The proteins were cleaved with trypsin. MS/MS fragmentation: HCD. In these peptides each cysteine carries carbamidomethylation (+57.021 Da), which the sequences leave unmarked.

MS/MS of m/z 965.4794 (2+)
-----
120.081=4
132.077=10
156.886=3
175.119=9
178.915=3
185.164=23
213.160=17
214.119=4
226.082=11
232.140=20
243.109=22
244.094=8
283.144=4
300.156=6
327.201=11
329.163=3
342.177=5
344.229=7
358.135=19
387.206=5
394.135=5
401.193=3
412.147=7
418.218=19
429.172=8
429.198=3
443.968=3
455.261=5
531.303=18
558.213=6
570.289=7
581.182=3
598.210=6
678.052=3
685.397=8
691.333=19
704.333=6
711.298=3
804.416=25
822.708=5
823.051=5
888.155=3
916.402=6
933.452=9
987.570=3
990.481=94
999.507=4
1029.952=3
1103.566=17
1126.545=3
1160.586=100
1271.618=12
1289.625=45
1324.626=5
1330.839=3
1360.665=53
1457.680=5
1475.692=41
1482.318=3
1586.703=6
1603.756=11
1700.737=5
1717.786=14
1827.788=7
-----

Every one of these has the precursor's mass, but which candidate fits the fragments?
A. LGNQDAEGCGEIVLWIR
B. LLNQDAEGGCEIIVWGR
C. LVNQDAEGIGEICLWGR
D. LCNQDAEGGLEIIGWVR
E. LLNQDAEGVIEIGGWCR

C, namely LVNQDAEGIGEICLWGR.

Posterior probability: 99%
Ion assignments: 175.12 is y1; 232.14 is y2; 418.22 is y3; 531.30 is y4; 691.33 is y5; 804.42 is y6; 933.45 is y7; 990.48 is y8; 1103.57 is y9; 1160.59 is y10; 1289.63 is y11; 1360.67 is y12; 1475.69 is y13; 1603.76 is y14; 1717.79 is y15; 213.16 is b2; 327.20 is b3; 455.26 is b4; 570.29 is b5; 1126.55 is b11; 401.19 is y3-NH3; 1271.62 is y11-H2O; 1457.68 is y13-H2O; 185.16 is a2; 214.12 is VN internal; 243.11 is NQ internal; 244.09 is QD internal; 300.16 is EGI internal; 342.18 is VNQ internal; 358.14 is NQD internal; 387.21 is ICL internal; 429.17 is NQDA internal